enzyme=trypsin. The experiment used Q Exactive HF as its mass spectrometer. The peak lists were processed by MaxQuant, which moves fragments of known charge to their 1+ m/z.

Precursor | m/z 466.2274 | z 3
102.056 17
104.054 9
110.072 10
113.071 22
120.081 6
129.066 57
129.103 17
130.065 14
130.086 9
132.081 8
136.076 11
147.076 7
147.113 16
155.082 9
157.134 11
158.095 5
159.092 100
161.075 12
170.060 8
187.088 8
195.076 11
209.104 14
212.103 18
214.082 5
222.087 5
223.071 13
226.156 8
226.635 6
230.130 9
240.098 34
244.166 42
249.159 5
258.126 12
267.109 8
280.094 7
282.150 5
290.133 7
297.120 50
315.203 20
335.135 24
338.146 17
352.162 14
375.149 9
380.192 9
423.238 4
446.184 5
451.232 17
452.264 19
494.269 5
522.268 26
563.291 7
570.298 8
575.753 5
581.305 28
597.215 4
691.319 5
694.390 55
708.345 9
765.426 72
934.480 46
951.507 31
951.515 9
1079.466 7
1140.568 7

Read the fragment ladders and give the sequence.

Precursor (3+) at m/z 466.2274: neutral mass 1395.660 Da.

Beginning at water plus a proton (19.018), read the y ions from the C-terminus:
y1 147.113: +128.095 = K
y2 244.166: +97.053 = P
y3 315.203: +71.037 = A
y4 452.264: +137.061 = H
y5 581.305: +129.041 = E
y6 694.390: +113.085 = L/I
y7 765.426: +71.036 = A
y8 951.507: +186.081 = W
Difference between MH+ and the last y ion: 445.16 = an unresolved gap

Putting the steps together: [445.16 Da]WALEHAPK. This is not a full sequence. Each L may be isoleucine.

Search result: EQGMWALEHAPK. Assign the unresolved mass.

EQGM weighs 445.163, for the gap of 445.16.
Calculated mass 1395.661 Da; observed 1395.660 Da.

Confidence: very strong, 99%
Matched peaks: imm. W 159.092, y7 765.426, y6 694.390, b3-18 297.120, y8-17 934.480, y2 244.166, b2-18 240.098, y8 951.507, y5 581.305, y3 315.203, y4 452.264, int(ALEH) 451.232, y1-18 129.103, int(EHA) 338.146, a1 102.056, y1 147.113, int(HA) 209.104, int(WA) 258.126, imm. H 110.072, y1-17 130.086, int(GMW) 375.149, int(LEH) 380.192, int(WA-28) 230.130, imm. M 104.054, y2-18 226.156, int(EH) 267.109, y5-18 563.291, y4^2 226.635, y5-18^2 282.150, int(GMWA) 446.184